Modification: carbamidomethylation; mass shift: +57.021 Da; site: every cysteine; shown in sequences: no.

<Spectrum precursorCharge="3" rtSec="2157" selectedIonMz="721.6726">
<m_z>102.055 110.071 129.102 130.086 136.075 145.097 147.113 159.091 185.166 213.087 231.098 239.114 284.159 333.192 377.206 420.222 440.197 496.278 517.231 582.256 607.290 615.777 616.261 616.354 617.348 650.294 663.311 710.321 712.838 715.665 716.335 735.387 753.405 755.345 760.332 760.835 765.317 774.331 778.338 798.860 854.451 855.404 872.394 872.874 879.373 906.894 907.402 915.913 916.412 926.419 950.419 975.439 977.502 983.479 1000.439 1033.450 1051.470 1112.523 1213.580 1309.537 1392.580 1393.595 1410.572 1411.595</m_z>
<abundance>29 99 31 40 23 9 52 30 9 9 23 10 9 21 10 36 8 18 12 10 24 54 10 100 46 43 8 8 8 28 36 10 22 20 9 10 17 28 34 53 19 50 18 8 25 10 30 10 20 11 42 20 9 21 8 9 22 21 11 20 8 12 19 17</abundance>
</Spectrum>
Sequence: VYREDDTATEETHPVSWK (confident)
Modifications: none; Calculated mass: 2161.9916 Da; Protein: Pleiotropic regulator 1 (PLRG1, O43660); Protein positions: 488-505; Protein's organism: Homo sapiens; Measured neutral mass: 2161.996 Da; Order not shown by the fragments: V1-R3, E4-D5, P14-V15
Marked peaks:
616.354: y5
110.071: Imm-H
147.113: y1
950.419: b8
130.086: y1-NH3
420.222: y3
778.338: b6
129.102: y1-H2O
159.091: Imm-W
907.402: b16-NH3++
102.055: Imm-E
715.665: parent-H2O+++
774.331: b13++
879.373: b7
607.290: y10++
231.098: TE internal
136.075: Imm-Y
1051.470: b9
753.405: y6
1112.523: y9
333.192: y2
983.479: y8
916.412: b16++ isotope
1309.537: b11
854.451: y7
872.394: b15++
765.317: b13-H2O++
1393.595: b12-NH3
517.231: b9-H2O++
1213.580: y10
915.913: b16++
582.256: b10-NH3++
377.206: y6++
906.894: b16-H2O++
239.114: TH internal
735.387: y6-H2O
284.159: PVS internal
1033.450: b9-H2O
760.332: b6-H2O
213.087: TE-H2O internal
872.874: y15++
440.197: b7++
663.311: b5
1000.439: b17-NH3++
1392.580: b12-H2O

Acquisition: Sample: Homo sapiens. Sample details: method: Q Exactive, LC-MS/MS. Protease for the digest: trypsin. Fragmentation used: HCD.